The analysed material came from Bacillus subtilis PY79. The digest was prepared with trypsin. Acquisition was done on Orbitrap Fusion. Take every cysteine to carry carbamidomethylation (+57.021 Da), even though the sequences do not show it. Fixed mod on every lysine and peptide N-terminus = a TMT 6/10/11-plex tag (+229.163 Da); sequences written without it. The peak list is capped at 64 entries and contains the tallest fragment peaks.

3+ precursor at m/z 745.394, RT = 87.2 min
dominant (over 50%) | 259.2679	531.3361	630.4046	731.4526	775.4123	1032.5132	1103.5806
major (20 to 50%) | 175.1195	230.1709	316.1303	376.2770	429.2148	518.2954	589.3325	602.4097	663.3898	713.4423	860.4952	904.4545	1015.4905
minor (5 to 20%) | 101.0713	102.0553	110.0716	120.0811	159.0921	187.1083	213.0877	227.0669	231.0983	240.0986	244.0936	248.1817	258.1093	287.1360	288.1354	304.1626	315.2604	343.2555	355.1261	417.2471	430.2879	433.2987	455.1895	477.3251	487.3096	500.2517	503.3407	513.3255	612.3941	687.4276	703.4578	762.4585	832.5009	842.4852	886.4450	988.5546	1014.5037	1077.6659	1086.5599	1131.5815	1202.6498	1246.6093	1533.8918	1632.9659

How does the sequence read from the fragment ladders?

The precursor ion (m/z 745.394, charge 3+) has a neutral mass of 2233.160 Da.

y ions, from the C-terminus, starting at water plus a proton (19.018):
y1 175.1195: +156.1017 = R
y2 304.1626: +129.0431 = E
y3 417.2471: +113.0845 = L/I
y4 518.2954: +101.0483 = T
y5 589.3325: +71.0371 = A
y6 775.4123: +186.0798 = W
y7 904.4545: +129.0422 = E
y8 1032.5132: +128.0587 = Q
y9 1131.5815: +99.0683 = V
y10 1246.6093: +115.0278 = D
Step from the last y ion to MH+: 987.56 = a gap, not read here

The b ladder begins at 1.007 (a proton) and is read from the N-terminus:
b1 343.2555: +342.2482 = L/I with the terminal +229.16
b2 430.2879: +87.0324 = S
b3 531.3361: +101.0482 = T
b4 630.4046: +99.0685 = V
b5 731.4526: +101.0480 = T
b6 860.4952: +129.0426 = E
b7 988.5546: +128.0594 = Q
b8 1103.5806: +115.0260 = D
b9 1202.6498: +99.0692 = V

The matched peptide is LSTVTEQDVQEWATIER, calculated mass 2233.143 Da. Caveat: nothing in these steps tells L from I.

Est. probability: 0.90
Marked peaks:
y1 175.1195
y2 304.1626
y3 417.2471
y4 518.2954
y5 589.3325
y6 775.4123
y7 904.4545
y8 1032.5132
y9 1131.5815
y10 1246.6093
b1 343.2555
b2 430.2879
b3 531.3361
b4 630.4046
b5 731.4526
b6 860.4952
b7 988.5546
b8 1103.5806
b9 1202.6498
y2-NH3 287.1360
y7-H2O 886.4450
y8-H2O 1014.5037
y8-NH3 1015.4905
b3-H2O 513.3255
b4-H2O 612.3941
b5-H2O 713.4423
b6-H2O 842.4852
b8-NH3 1086.5599
a1 315.2604
a3 503.3407
a4 602.4097
a5 703.4578
a6 832.5009
TE-H2O internal 213.0877
TE internal 231.0983
EQ-H2O internal 240.0986
QD internal 244.0936
EQ internal 258.1093
EW-CO internal 288.1354
EW internal 316.1303
imm Q 101.0713
imm E 102.0553
imm W 159.0921
intact tag 230.1709